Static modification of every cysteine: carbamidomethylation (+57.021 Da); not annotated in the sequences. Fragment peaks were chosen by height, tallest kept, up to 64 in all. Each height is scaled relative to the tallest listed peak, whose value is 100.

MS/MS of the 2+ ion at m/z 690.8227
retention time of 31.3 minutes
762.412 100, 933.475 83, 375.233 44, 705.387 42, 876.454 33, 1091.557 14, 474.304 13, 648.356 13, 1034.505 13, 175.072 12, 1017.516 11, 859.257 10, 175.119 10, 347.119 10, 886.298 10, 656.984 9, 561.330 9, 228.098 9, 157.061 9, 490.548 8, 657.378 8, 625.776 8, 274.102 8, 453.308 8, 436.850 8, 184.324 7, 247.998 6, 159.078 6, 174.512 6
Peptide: SSDGTGNGGSSVSLR (99%)
Modifications: none; Formula: C52H89N19O25; Calculated mass: 1379.6277 Da; Matched intensity: 79%; Backbone bonds with an ion: 12 of 14; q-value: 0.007; Neutral mass: 1379.631 Da; Cleavage: one end was not made by the enzyme
Fragment assignments:
m/z 175.119: y1
m/z 375.233: y3
m/z 474.304: y4
m/z 561.330: y5
m/z 648.356: y6
m/z 705.387: y7
m/z 762.412: y8
m/z 876.454: y9
m/z 933.475: y10
m/z 1034.505: y11
m/z 1091.557: y12
m/z 175.072: b2
m/z 347.119: b4
m/z 157.061: b2-H2O
m/z 159.078: int GT
m/z 274.102: int DGT

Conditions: Proteolytic enzyme: trypsin. MS/MS on Q Exactive, fragmentation by HCD.